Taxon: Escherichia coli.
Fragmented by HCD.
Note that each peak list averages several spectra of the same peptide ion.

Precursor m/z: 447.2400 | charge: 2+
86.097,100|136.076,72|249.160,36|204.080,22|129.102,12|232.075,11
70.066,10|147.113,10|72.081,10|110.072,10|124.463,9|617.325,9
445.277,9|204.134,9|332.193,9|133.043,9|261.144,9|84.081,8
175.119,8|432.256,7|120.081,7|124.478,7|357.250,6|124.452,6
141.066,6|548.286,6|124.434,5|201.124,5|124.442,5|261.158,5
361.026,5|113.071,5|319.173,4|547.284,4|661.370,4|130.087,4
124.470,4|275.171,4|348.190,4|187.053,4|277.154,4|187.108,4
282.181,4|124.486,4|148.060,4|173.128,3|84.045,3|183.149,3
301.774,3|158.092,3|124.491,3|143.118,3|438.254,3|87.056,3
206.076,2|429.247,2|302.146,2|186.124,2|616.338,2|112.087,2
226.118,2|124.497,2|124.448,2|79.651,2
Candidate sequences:
1. LYGDLGAGK, 99%
Calculated monoisotopic mass: 892.4654 Da
Intensity explained: 53%
Bonds covered: 6 of 8
Organism: Escherichia coli
Order not fixed by the main ion series: L1-Y2, G3-D4
Peaks accounted for:
86.097,100 immonium L/I|136.076,72 immonium Y|249.160,36 a2|204.080,22 ?|129.102,12 y1-H2O|232.075,11 ?
70.066,10 ?|147.113,10 y1|72.081,10 ?|110.072,10 ?|124.463,9 ?|617.325,9 y7
445.277,9 y5|204.134,9 y2|332.193,9 y4|133.043,9 ?|261.144,9 ?|84.081,8 immonium K-NH3
175.119,8 ?|432.256,7 ?|120.081,7 ?|124.478,7 ?|357.250,6 ?|124.452,6 ?
141.066,6 ?|548.286,6 ?|124.434,5 ?|201.124,5 ?|124.442,5 ?|261.158,5 ?
361.026,5 ?|113.071,5 ?|319.173,4 ?|547.284,4 ?|661.370,4 ?|130.087,4 y1-NH3
124.470,4 ?|275.171,4 y3|348.190,4 ?|187.053,4 ?|277.154,4 b2|187.108,4 y2-NH3
282.181,4 ?|124.486,4 ?|148.060,4 ?|173.128,3 ?|84.045,3 ?|183.149,3 ?
301.774,3 ?|158.092,3 ?|124.491,3 ?|143.118,3 ?|438.254,3 ?|87.056,3 ?
206.076,2 ?|429.247,2 ?|302.146,2 ?|186.124,2 y2-H2O|616.338,2 ?|112.087,2 ?
226.118,2 ?|124.497,2 ?|124.448,2 ?|79.651,2 ?